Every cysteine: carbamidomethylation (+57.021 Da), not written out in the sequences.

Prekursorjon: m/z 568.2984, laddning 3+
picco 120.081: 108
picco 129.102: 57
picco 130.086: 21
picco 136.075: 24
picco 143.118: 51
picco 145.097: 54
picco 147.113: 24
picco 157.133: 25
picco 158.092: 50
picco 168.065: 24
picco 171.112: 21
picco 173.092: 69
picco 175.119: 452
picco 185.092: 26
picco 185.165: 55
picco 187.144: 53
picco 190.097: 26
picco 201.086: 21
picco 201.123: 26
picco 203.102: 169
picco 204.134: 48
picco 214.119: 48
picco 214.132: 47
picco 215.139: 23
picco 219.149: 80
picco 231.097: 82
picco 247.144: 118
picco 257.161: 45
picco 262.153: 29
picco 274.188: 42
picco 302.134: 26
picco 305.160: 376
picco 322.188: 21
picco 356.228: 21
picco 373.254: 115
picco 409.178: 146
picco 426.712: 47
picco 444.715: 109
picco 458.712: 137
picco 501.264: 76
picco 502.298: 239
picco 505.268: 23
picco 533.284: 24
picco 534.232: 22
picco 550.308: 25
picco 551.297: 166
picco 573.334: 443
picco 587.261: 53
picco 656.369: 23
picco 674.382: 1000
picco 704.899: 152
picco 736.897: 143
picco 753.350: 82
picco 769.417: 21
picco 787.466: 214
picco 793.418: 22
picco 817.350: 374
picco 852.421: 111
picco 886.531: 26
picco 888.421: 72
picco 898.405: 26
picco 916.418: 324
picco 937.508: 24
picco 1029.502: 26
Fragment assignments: 674.382 = y6, 175.119 = y1, 573.334 = y5, 817.350 = b7, 916.418 = b8, 502.298 = y4, 787.466 = y7, 203.102 = a2, 704.899 = y13-CH4SO²⁺, 409.178 = b7²⁺, 736.897 = y13²⁺, 458.712 = b8²⁺, 373.254 = y3, 852.421 = b8-CH4SO, 753.350 = b7-CH4SO, 231.097 = b2, 888.421 = a8, 173.092 = internal-TA, 145.097 = internal-TA-CO, 187.144 = internal-IT-CO, 158.092 = y1-NH3, 257.161 = y2-NH3, 274.188 = y2, 898.405 = b8-H2O, 886.531 = y8, 302.134 = internal-TAE, 1029.502 = b9, 656.369 = y6-H2O, 215.139 = internal-IT, 534.232 = b4, 201.086 = internal-AE, 356.228 = y3-NH3
Best candidate: TEM[+15.9949]RPGEVITAEVVR
P(correct): 0.99
Competing matches: nothing close
Elemental formula: C71H123N21O25S; Mass error: +0.8 ppm; Matched intensity: 72%; Bonds covered: 10 of 14; Measured neutral mass: 1701.873 Da; Stretches of unproven order: T1-E2, M3-R4, P5-E7

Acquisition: The proteins had been digested by trypsin. Instrument of acquisition: Q Exactive HF.